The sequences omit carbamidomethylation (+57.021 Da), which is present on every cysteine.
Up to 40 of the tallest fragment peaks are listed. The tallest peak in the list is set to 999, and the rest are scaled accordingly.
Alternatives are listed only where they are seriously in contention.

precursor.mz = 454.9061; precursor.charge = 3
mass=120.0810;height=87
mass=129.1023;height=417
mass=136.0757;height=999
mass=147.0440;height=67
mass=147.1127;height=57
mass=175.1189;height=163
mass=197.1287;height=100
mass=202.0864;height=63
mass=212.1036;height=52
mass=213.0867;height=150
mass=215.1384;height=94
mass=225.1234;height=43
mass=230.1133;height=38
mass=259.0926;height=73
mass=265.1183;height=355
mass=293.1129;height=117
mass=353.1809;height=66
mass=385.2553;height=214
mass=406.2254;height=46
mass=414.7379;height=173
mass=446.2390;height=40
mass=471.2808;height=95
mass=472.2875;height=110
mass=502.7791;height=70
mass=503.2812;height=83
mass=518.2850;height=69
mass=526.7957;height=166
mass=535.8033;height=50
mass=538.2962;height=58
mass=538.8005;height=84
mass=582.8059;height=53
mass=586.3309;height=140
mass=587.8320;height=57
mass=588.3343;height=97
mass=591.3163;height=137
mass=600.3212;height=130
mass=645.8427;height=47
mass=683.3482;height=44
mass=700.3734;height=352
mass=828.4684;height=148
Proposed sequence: YEEIKNNSPLR
Reliability: 0.99
PTMs: none | Mass error: +1.9 ppm | Intensity explained: 65% | Bond coverage: 9 of 10 | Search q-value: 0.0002 | Neutral mass: 1361.696 Da | Order not shown by the fragments: P9-L10
Peak annotations: immonium Y 136.0757, y1 175.1189, int(EE) 259.0926, a2 265.1183, b2 293.1129, y3 385.2553, y7-NH3^2+ 406.2254, y7^2+ 414.7379, y8^2+ 471.2808, y4 472.2875, y9-H2O^2+ 526.7957, y9^2+ 535.8033, y5 586.3309, y10-H2O^2+ 591.3163, y10^2+ 600.3212, y6-NH3 683.3482, y6 700.3734, y7 828.4684

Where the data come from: Digestion: trypsin. The fragmentation method was HCD.